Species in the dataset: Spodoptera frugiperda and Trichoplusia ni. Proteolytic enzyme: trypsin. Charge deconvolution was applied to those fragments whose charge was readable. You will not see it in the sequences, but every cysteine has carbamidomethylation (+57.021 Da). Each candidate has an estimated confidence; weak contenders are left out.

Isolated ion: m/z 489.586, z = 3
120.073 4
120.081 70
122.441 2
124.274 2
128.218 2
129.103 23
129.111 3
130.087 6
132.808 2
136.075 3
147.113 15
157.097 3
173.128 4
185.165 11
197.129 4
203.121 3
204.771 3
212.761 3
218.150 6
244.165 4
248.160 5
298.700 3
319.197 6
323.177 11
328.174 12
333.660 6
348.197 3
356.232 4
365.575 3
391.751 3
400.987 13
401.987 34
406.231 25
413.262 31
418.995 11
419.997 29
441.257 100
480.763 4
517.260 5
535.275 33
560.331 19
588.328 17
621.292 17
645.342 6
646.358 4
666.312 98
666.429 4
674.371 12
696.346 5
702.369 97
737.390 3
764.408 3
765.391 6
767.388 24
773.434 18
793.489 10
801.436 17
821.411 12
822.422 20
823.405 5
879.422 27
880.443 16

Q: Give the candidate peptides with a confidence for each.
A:
#1 RGGGLFGGVMESTAK	0.99

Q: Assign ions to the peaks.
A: immonium F (120.081), y1-18 (129.103), a1 (129.111), y1-17 (130.087), y1 (147.113), internal GV (157.097), y2 (218.150), y3 (319.197), b7^2 (323.177), b4 (328.174), y6^2 (333.660), y4 (406.231), a5 (413.262), b5 (441.257), y5-18 (517.260), y5 (535.275), a6 (560.331), b6 (588.328), b7 (645.342), y6 (666.312), a8 (674.371), b8 (702.369), y7 (765.391), b9 (801.436), y9 (879.422)

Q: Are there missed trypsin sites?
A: The peptide has 1, after R1.

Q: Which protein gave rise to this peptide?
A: AFG3-like protein 2 (LOC118277864, A0A2H1WV73, Spodoptera frugiperda), residues 255 to 269 (shared; other genes: 1).